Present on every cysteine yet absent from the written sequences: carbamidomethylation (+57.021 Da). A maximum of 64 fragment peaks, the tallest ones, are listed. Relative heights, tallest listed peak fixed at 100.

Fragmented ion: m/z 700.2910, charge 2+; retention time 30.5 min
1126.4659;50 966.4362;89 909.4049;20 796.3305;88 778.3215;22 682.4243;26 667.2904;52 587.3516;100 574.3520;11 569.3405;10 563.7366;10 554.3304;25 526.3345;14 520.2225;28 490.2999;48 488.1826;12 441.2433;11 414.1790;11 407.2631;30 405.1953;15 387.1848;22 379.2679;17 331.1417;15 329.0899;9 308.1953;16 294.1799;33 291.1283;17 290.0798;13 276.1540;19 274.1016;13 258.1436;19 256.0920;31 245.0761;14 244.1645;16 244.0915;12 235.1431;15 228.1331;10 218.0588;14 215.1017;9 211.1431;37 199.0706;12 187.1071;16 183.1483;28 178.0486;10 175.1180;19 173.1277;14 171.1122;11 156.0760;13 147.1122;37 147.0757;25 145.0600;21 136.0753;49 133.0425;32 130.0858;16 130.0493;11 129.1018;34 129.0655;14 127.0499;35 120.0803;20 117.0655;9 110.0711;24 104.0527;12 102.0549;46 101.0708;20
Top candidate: GSECGIEFDEEK 99%
Modified residues: only the fixed ones
Calculated monoisotopic mass: 1398.5609 Da
Error: +4.7 ppm
Intensity explained: 47%
From protein: Dolichyl-diphosphooligosaccharide--protein glycosyltransferase 48 kDa subunit (LOC116293889, A0A6P8HLG9)
Location: 125-136
Measured neutral mass: 1398.567 Da
Assigned peaks:
1126.4659;50(y9) 966.4362;89(y8) 909.4049;20(?) 796.3305;88(y6) 778.3215;22(y6-H2O) 682.4243;26(?) 667.2904;52(y5) 587.3516;100(?) 574.3520;11(?) 569.3405;10(?) 563.7366;10(y9²⁺) 554.3304;25(?) 526.3345;14(?) 520.2225;28(y4) 490.2999;48(?) 488.1826;12(?) 441.2433;11(?) 414.1790;11(?) 407.2631;30(?) 405.1953;15(y3) 387.1848;22(y3-H2O) 379.2679;17(?) 331.1417;15(int CGI) 329.0899;9(?) 308.1953;16(?) 294.1799;33(?) 291.1283;17(?) 290.0798;13(?) 276.1540;19(y2) 274.1016;13(b3) 258.1436;19(y2-H2O) 256.0920;31(b3-H2O) 245.0761;14(?) 244.1645;16(?) 244.0915;12(?) 235.1431;15(?) 228.1331;10(?) 218.0588;14(?) 215.1017;9(?) 211.1431;37(?) 199.0706;12(?) 187.1071;16(?) 183.1483;28(?) 178.0486;10(?) 175.1180;19(?) 173.1277;14(?) 171.1122;11(?) 156.0760;13(?) 147.1122;37(y1) 147.0757;25(?) 145.0600;21(b2) 136.0753;49(?) 133.0425;32(C(cam) immonium) 130.0858;16(y1-NH3) 130.0493;11(?) 129.1018;34(y1-H2O) 129.0655;14(?) 127.0499;35(b2-H2O) 120.0803;20(F immonium) 117.0655;9(a2) 110.0711;24(?) 104.0527;12(?) 102.0549;46(E immonium) 101.0708;20(?)

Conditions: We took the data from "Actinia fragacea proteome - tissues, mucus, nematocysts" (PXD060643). The origin of the sample is Actinia fragacea. Experimental condition: extract: SDT buffer protein extract, trypsin digest. Proteins were cut into peptides with trypsin. Spectra were acquired on Q Exactive HF.